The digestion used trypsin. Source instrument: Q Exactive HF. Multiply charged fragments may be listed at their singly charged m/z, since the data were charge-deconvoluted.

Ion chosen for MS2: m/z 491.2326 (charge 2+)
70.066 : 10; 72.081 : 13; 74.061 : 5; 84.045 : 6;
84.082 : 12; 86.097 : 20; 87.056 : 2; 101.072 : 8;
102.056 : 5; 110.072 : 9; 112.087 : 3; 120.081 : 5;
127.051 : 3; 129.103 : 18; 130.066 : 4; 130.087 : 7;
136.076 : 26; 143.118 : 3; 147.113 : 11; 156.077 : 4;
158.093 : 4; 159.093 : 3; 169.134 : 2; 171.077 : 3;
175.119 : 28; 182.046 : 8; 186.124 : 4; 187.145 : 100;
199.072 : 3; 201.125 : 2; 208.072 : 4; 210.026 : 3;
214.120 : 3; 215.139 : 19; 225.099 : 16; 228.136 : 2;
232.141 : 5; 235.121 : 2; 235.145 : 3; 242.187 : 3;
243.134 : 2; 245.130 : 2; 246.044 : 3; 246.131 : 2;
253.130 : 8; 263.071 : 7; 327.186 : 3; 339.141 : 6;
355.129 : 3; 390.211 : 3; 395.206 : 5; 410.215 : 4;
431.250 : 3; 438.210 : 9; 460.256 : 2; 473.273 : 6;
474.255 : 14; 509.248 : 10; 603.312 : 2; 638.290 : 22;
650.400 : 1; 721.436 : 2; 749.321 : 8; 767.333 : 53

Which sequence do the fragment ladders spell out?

The precursor at m/z 491.2326, charge 2+, has a neutral mass of 980.451 Da.

The y series is read from the C-terminus and starts from water plus a proton (19.018):
y1 175.119: +156.101 = R
y2 232.141: +57.022 = G
y3 395.206: +163.065 = Y
y4 509.248: +114.042 = N
y5 638.290: +129.042 = E
y6 767.333: +129.043 = E
Last y -> MH+ (whole peptide): 214.12 = a mass that would fit L/I + T

The steps fix (214.12 Da)EENYGR, where a mass stands for residues that they leave open.

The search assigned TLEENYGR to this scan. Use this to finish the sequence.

- TL: calculated 214.132, observed 214.12
Total: 980.456 Da calculated, 980.451 Da from the precursor.

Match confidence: fairly high, 90%
Assigned peaks: 74.06 [a1+], 84.05 [imm E-H2O], 86.10 [imm L/I], 87.06 [imm N], 102.06 [imm E], 112.09 [imm R-NH3], 136.08 [imm Y], 158.09 [y1-NH3+], 175.12 [y1+], 187.15 [a2+], 215.14 [b2+], 232.14 [y2+], 243.13 [int(LE)], 395.21 [y3+], 509.25 [y4+], 638.29 [y5+], 749.32 [y6-H2O+], 767.33 [y6+]